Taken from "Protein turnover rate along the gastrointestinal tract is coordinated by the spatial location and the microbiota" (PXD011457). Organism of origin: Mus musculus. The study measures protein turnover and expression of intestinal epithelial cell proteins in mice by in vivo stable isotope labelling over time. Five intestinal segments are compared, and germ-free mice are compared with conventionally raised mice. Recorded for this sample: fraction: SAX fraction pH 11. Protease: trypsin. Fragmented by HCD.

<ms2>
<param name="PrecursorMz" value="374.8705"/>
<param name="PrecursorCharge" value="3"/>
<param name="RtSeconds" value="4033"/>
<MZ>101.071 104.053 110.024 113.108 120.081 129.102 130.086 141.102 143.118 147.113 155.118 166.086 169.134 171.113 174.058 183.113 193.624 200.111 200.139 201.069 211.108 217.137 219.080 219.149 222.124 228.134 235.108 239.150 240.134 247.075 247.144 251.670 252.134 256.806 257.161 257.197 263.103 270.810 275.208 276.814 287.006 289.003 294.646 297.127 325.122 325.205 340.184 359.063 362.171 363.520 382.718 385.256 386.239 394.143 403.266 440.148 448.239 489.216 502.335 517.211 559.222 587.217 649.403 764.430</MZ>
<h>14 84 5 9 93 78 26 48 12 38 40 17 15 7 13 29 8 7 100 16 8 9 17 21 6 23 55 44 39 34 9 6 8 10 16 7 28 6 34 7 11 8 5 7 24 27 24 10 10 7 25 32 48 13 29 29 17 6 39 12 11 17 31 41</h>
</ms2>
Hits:
1) NIMDFVQKK (prob. 0.99)
PTMs: none; Formula: C50H83N13O14S; Monoisotopic mass: 1121.5903 Da; Error: -0.6 ppm; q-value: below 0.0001; Protein's organism: Mus musculus; Order not fixed by the main ion series: N1-I2
What each peak is:
  101.071 imm(Q)
  104.053 imm(M)
  120.081 imm(F)
  129.102 y1-H2O
  130.086 y1-NH3
  147.113 y1
  193.624 y3-NH3^2+
  200.139 a2
  211.108 b2-NH3
  219.080 MD-CO internal
  219.149 FV-CO internal
  228.134 b2
  235.108 DF-CO internal
  247.075 MD internal
  247.144 FV internal
  251.670 y4^2+
  257.161 QK internal
  257.197 y2-H2O
  263.103 DF internal
  275.208 y2
  325.205 y5^2+
  362.171 DFV internal
  382.718 y6^2+
  385.256 y3-H2O
  386.239 y3-NH3
  394.143 MDF internal
  403.266 y3
  448.239 y7^2+
  502.335 y4
  649.403 y5
  764.430 y6